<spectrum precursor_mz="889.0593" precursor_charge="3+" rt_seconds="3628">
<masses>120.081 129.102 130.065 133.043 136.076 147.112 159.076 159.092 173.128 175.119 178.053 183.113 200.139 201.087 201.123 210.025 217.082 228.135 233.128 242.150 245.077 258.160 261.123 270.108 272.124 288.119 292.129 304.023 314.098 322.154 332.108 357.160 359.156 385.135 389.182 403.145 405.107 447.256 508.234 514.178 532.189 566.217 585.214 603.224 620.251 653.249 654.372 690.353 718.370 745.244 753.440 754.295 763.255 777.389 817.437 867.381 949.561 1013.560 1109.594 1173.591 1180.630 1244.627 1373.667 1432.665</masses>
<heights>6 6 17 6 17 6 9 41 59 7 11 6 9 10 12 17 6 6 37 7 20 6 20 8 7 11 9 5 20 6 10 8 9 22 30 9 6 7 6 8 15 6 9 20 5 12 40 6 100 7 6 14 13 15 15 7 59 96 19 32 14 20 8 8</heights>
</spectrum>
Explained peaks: 175.119 [y1 +R]; 566.217 [y4 +AC(+57.02)C(+57.02)]; 653.249 [y5 +S]; 754.295 [y6 +T]; 867.381 [y7 +L]; 133.043 [Imm-C(cam)]
What it could be:
- HPNC(+57.02)MLVNIGLEEC(+57.02)MLTSAC(+57.02)C(+57.02)R - possible, 60%
Precursor neutral mass: 2664.156 Da
Likely interfering peptide: DESAEAC(+57.02)PVVPLWM(+15.99)R, charge 2, m/z 888.41; its peaks: 245.077 [b2]; 322.154 [y2]; 332.108 [b3]; 403.145 [b4]; 508.234 [y3]; 532.189 [b5]; 603.224 [b6]; 718.370 [y5]; 763.255 [b7]; 817.437 [y6]; 1013.560 [y8]; 1173.591 [y9]; 1244.627 [y10]; 1373.667 [y11]

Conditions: Organism of origin: Homo sapiens. The protease used was trypsin. Tandem mass spectra were obtained on Q Exactive HF by means of HCD fragmentation.